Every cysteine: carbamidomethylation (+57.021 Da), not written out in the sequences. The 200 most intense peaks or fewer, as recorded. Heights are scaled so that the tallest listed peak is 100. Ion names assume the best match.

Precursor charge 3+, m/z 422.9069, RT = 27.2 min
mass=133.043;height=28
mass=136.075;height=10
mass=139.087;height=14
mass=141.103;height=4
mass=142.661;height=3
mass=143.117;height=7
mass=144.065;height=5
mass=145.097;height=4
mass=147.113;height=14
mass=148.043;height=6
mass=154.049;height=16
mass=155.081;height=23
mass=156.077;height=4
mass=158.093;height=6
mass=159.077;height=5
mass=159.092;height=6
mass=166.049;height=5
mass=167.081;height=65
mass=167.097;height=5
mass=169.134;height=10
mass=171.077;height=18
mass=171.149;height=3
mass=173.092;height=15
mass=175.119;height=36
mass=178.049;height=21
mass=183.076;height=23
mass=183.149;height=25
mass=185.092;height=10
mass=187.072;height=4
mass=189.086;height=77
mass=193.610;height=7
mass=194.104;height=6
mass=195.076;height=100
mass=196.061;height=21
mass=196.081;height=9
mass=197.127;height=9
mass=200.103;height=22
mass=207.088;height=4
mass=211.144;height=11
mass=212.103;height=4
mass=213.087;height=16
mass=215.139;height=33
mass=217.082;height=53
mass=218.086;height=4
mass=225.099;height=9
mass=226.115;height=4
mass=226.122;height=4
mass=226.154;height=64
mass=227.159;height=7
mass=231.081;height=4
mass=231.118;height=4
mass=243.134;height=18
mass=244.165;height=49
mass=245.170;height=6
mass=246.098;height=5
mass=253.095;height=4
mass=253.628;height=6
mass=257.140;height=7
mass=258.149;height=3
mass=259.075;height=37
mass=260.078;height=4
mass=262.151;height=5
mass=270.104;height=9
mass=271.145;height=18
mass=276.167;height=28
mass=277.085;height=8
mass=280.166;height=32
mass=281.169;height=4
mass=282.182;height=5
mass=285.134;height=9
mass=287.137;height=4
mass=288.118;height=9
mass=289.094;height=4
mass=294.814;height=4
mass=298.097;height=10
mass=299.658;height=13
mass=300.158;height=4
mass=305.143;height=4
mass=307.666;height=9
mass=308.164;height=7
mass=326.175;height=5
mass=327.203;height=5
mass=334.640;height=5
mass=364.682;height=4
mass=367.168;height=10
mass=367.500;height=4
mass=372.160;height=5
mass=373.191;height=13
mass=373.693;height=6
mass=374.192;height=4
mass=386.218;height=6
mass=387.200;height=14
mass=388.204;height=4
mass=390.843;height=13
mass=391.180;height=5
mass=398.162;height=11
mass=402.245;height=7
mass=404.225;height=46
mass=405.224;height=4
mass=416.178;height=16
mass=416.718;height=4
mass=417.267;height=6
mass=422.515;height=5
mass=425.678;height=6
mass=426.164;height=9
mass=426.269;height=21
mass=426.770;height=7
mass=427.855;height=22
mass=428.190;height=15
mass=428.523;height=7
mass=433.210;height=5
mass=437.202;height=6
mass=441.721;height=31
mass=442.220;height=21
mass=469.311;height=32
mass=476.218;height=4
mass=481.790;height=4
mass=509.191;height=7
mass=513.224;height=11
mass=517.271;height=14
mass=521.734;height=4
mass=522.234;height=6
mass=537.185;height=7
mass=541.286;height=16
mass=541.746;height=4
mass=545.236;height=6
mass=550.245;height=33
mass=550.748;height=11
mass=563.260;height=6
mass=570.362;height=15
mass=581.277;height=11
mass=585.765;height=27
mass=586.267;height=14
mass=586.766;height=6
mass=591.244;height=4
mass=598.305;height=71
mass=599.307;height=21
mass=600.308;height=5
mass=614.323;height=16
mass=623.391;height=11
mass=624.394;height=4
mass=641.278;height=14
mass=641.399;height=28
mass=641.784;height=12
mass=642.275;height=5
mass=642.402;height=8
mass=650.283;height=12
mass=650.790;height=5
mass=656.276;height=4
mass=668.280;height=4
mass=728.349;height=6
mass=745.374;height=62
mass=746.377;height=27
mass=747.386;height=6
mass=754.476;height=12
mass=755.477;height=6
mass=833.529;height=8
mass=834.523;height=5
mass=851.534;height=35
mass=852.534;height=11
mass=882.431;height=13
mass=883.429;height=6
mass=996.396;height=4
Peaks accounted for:
- y1, 147.113
- y2, 244.165
- y4, 469.311
- y5, 570.362
- y6, 641.399
- y7, 754.476
- y8, 851.534
- y8(2+), 426.269
- y9(3+), 327.203
- b2, 217.082
- b3, 288.118
- b4, 416.178
- b5, 513.224
- y2-H2O, 226.154
- y6-H2O, 623.391
- y8-H2O, 833.529
- y8-H2O(2+), 417.267
- y9-NH3(2+), 481.790
- b3-H2O, 270.104
- b4-H2O, 398.162
- a2, 189.086
- int PLA, 282.182
- b2 13C, 218.086
- y2-H2O 13C, 227.159
- y2 13C, 245.170
- y8(2+) 13C, 426.770
- y6-H2O 13C, 624.394
- y6 13C, 642.402
- y7 13C, 755.477
- y8 13C, 852.534
Top hit: SEAQPLATPKPK
Confidence: 0.99
Modified residues: none
Mass error: +0.7 ppm
Matched intensity: 25%
Stretches of unproven order: S1-E2, P9-K10
Another precursor seems to contribute: EM(ox)LEAGCHFGHQTR [z=4] - y1 175.119, y2 276.167, b2 277.085, y3 404.225, y4 541.286, y5 598.305, y6 745.374, y7 882.431

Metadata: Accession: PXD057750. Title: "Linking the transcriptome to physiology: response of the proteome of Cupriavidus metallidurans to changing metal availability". Sampled organism(s): Cupriavidus metallidurans CH34. Conditions of this sample: medium: Tris-buffered mineral salt medium with sodium gluconate. The sample was digested using trypsin. The spectra come from Orbitrap Exploris 480, and fragmentation was by HCD.